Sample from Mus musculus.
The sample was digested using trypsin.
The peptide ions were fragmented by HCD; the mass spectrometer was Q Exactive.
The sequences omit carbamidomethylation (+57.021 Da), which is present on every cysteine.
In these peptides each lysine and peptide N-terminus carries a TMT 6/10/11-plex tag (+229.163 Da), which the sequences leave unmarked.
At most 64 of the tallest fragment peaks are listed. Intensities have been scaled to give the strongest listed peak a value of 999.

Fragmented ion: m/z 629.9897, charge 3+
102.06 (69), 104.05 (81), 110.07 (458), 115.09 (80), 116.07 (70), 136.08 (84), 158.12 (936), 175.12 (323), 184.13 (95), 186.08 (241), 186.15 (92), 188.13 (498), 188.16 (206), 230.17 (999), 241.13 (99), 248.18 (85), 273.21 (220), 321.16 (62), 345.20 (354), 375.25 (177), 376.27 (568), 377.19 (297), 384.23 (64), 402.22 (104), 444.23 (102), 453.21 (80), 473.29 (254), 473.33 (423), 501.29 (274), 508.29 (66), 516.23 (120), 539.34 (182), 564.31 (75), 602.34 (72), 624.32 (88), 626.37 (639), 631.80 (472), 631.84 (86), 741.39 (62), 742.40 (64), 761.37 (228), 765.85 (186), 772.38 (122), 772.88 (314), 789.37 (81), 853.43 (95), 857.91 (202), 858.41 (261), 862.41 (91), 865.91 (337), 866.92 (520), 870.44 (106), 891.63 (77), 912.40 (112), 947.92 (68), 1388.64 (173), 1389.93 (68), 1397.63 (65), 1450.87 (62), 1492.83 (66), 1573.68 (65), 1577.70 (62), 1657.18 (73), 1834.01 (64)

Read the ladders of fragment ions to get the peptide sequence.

For precursor m/z 629.9897 and charge 3+: neutral mass 1886.947 Da.

y series, C-terminal residue first, counted from water plus a proton (19.018):
y1 376.27: +357.25 = K(+229.16)
y2 539.34: +163.07 = Y
y3 626.37: +87.03 = S
y4 741.39: +115.02 = D
y5 870.44: +129.05 = E
Difference between MH+ and the last y ion: 1017.51 = an unresolved gap

With a proton (1.007) as the starting point, the b ladder from the N-terminus reads:
b1 345.20: +344.19 = D with the terminal +229.16
b2 402.22: +57.02 = G
b3 501.29: +99.07 = V
b5 761.37: +260.08 = possibly E + M
b6 862.41: +101.04 = T

b 862.41 plus y 870.44 differs from the neutral mass plus two protons by 156.11 = R

Sequence with mass gaps: DGV[gap 260.08]TREDSYK.

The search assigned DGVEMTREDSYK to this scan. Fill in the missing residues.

260.08 Da is EM, whose residues add up to 260.083.
Calculated mass 1886.945 Da; observed 1886.947 Da.

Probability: 0.99
Fragment ions:
imm(E)	102.06
imm(M)	104.05
imm(Y)	136.08
tag ion	230.17
b1	345.20
y1	376.27
b2	402.22
a3	473.29
b3	501.29
y2	539.34
y7 2+	564.31
precursor-NH3 3+	624.32
y3	626.37
b9 2+	631.80
y4	741.39
b5	761.37
y11 2+	772.38
b6	862.41
y5	870.44